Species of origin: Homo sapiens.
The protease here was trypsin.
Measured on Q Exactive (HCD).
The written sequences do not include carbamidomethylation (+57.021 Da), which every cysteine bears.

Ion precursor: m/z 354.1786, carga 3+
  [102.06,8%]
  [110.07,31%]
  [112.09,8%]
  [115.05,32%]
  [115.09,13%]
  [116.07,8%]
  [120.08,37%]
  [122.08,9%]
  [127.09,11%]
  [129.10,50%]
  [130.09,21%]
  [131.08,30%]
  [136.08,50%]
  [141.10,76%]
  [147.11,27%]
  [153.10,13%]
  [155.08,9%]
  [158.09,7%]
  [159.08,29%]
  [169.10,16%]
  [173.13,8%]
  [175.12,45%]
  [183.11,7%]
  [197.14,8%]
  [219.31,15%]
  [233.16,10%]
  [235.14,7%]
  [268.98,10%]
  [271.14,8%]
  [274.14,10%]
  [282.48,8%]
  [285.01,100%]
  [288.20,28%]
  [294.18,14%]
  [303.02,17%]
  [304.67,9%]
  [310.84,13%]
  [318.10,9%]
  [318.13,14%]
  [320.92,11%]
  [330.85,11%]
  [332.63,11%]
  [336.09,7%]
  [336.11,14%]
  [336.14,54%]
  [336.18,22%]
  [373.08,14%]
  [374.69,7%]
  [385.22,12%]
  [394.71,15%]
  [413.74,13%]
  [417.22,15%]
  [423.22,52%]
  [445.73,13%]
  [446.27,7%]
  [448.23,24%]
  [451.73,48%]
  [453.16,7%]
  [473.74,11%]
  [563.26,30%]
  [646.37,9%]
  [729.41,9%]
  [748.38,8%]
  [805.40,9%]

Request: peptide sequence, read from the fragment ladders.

The precursor m/z of 354.1786 at charge 3+ translates to a neutral mass of 1059.514 Da.

The y series is read from the C-terminus and starts from water plus a proton (19.018):
y1 175.12: +156.10 = R
y2 288.20: +113.08 = L/I
y3 448.23: +160.03 = C(+57.02)
y4 563.26: +115.03 = D
y? 805.40: +242.14 = a gap that may be E + L/I, or K + N (this step gives no order)
Mass difference, last y ion to MH+: 255.12 = an unassigned stretch

Putting the steps together: [255.12][242.14]DCLR. This is not a full sequence. Read L as L or I.

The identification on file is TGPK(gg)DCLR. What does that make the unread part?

255.12: TGP, 255.122 by calculation
242.14: K(gg), 242.138 by calculation
Total: 1059.513 Da calculated, 1059.514 Da from the precursor.

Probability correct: 0.99
Identified fragments: 175.12 [y1] | 288.20 [y2] | 448.23 [y3] | 563.26 [y4] | 805.40 [y5] | 451.73 [y6^2] | 159.08 [b2] | 158.09 [y1-NH3] | 131.08 [a2] | 112.09 [immonium R-NH3]